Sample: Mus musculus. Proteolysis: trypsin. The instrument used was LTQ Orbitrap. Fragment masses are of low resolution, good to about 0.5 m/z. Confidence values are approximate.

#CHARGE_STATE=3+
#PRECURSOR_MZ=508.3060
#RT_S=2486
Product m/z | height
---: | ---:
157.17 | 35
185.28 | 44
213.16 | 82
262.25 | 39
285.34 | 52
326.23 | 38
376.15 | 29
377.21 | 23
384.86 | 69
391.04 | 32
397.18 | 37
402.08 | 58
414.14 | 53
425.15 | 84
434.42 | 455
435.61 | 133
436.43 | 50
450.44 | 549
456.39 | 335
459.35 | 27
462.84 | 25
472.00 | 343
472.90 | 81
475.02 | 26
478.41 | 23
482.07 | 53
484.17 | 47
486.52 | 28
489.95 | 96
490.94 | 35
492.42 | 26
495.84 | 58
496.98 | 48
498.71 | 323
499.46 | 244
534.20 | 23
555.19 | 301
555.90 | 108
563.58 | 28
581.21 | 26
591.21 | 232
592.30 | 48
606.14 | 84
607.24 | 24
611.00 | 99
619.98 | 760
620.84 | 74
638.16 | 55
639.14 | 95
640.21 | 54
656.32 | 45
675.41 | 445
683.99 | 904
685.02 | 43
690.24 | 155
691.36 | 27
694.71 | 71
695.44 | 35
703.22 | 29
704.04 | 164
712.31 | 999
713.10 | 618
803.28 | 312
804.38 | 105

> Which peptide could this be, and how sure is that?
{"VGQEIEVR[Label:13C(6)]PGIVSK[Label:13C(6)]": "confident, 99%"}

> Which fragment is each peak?
157.17 b2, 384.86 y7^2, 397.18 b4-NH3, 414.14 b4, 434.42 y8^2, 450.44 b8-H2O^2 or y12-H2O^3, 456.39 y12^3, 459.35 b8^2, 489.95 y9-H2O^2, 498.71 y9^2, 555.19 y10^2, 606.14 y6, 607.24 y6+i, 611.00 y11-H2O^2, 619.98 y11^2, 656.32 b6, 683.99 y12^2, 712.31 y13^2

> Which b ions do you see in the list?
b2, b4, b6 and b8.